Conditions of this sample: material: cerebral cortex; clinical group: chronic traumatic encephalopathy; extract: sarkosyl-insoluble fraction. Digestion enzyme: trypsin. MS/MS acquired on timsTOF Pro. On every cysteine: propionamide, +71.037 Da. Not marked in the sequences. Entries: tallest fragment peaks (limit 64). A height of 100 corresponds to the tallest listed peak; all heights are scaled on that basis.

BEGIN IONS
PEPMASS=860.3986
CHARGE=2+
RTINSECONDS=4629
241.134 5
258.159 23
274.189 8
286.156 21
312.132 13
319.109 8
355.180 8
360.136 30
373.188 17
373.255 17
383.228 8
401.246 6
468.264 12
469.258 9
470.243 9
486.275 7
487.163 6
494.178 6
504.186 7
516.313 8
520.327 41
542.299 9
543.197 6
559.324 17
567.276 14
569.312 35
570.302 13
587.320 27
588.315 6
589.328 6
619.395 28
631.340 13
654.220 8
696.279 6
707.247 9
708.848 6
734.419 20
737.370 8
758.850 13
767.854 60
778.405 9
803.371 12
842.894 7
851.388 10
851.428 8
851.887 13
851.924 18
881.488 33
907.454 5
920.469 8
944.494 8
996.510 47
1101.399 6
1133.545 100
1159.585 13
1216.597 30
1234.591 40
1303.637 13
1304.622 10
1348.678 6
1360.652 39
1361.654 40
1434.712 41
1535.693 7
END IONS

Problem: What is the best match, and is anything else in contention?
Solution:
1) NACGSGYDFDVFVVR (confidence 99%)

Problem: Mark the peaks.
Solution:
y2: 274.189
y3: 373.255
y4: 520.327
y5: 619.395
y6: 734.419
y7: 881.488
y8: 996.510
y9: 1159.585
y10: 1216.597
y11: 1303.637
y12: 1360.652
y13^2: 767.854
y14^2: 803.371
b3: 360.136
b5: 504.186
b10: 1101.399
y13-H2O^2: 758.850
b5-NH3: 487.163
b6-H2O: 543.197
b7-NH3: 707.247
parent-H2O^2: 851.388
parent-NH3^2: 851.887
internal-CGS: 319.109
y12 M+1: 1361.654
Probable second peptide in the scan: WVSLTPEEFDQLQK, charge 2, m/z 860.44; its peaks: b2 286.156, b3 373.188, b4 486.275, y4 516.313, b5 587.320, y5 631.340, y6 778.405, y7 907.454, y9 1133.545, y10 1234.591, y12 1434.712